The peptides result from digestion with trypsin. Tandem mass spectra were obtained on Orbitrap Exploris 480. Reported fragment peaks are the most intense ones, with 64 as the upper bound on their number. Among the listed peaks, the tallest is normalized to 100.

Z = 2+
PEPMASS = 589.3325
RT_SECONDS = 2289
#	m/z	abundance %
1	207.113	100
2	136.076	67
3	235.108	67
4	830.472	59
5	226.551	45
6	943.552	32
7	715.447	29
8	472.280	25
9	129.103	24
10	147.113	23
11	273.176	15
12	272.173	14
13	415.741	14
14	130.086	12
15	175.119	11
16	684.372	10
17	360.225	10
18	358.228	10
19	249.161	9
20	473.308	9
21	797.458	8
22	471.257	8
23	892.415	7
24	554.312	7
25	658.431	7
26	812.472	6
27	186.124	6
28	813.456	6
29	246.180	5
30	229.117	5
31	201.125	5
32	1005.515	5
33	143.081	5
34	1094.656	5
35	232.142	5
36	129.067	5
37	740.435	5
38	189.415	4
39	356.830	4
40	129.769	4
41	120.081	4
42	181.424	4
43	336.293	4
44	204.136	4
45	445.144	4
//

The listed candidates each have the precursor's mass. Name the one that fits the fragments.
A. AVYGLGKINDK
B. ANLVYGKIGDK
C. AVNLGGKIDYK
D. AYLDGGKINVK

D - AYLDGGKINVK. For the b and y ions, the match counts are 1 for A, 1 for B, 1 for C and 12 for D.

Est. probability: 0.99
Peaks accounted for: 207.113 a2, 136.076 Imm-Y, 235.108 b2, 830.472 y8, 943.552 y9, 715.447 y7, 472.280 y9++, 129.103 y1-H2O, 147.113 y1, 415.741 y8++, 130.086 y1-NH3, 360.225 y3, 358.228 y7++, 473.308 y4, 658.431 y6, 812.472 y8-H2O, 186.124 int GK, 813.456 y8-NH3, 246.180 y2, 229.117 int LD, 201.125 int LD-CO